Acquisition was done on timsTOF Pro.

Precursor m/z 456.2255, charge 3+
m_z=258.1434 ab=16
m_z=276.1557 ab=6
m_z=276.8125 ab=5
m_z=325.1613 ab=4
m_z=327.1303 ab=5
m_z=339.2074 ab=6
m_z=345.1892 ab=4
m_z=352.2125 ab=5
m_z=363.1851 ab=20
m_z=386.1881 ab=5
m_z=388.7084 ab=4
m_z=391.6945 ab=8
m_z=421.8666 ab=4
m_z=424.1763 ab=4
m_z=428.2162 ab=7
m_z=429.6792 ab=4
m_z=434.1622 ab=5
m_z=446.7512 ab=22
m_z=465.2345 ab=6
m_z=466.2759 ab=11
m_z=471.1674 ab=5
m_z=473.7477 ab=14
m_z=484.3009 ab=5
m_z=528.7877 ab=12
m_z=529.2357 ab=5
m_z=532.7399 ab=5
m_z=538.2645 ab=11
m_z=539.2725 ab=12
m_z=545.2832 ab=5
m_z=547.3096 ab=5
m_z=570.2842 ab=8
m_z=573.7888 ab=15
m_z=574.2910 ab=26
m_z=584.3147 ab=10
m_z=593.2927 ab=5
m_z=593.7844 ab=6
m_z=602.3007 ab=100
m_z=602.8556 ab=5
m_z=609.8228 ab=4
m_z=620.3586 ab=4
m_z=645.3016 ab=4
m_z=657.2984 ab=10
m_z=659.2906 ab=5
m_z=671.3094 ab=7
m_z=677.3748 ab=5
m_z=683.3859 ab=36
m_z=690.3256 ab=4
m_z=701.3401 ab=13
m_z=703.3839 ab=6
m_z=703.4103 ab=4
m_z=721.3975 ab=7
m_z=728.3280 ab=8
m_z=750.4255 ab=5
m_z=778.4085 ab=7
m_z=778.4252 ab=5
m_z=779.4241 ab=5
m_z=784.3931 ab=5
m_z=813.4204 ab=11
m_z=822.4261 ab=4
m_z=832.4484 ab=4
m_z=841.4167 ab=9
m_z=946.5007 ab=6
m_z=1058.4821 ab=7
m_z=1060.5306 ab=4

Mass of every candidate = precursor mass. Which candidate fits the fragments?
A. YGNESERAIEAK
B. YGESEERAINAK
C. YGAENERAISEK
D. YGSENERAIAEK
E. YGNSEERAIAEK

Candidate C. The matched b and y ions number 2 for A, 2 for B, 11 for C, 3 for D and 3 for E.

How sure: 99%
What each peak is: 258.1434 is y2-H2O, 276.1557 is y2, 352.2125 is y6++, 363.1851 is y3, 465.2345 is y8-NH3++, 473.7477 is y8++, 529.2357 is internal-ENER, 538.2645 is y9++, 547.3096 is y5, 573.7888 is y10++, 593.2927 is y11-H2O++, 593.7844 is y11-NH3++, 602.3007 is y11++, 703.4103 is y6, 832.4484 is y7, 946.5007 is y8